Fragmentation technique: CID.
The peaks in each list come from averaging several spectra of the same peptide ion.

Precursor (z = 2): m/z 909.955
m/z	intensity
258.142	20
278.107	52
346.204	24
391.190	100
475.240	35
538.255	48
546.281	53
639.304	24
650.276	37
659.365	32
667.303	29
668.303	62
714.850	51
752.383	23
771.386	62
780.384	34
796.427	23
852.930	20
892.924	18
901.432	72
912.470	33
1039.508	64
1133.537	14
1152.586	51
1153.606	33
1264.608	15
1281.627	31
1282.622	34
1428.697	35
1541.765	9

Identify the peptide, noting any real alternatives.
#1 NYIFELENHLAEAQK (99%)

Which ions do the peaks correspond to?
b3: 391.19
precursor-NH3^2+: 901.43
y9: 1039.51
y13^2+: 771.39
y5: 546.28
b2: 278.11
y10: 1152.59
y12^2+: 714.85
b4: 538.26
b5-NH3: 650.28
y4: 475.24
y12: 1428.70
y11 13C: 1282.62
b6: 780.38
y10 13C: 1153.61
y6: 659.37
y11: 1281.63
b5: 667.30
a5: 639.30
y3: 346.20
a6: 752.38
y7: 796.43
y2-NH3: 258.14
y14^2+: 852.93
y11-NH3: 1264.61
y13: 1541.77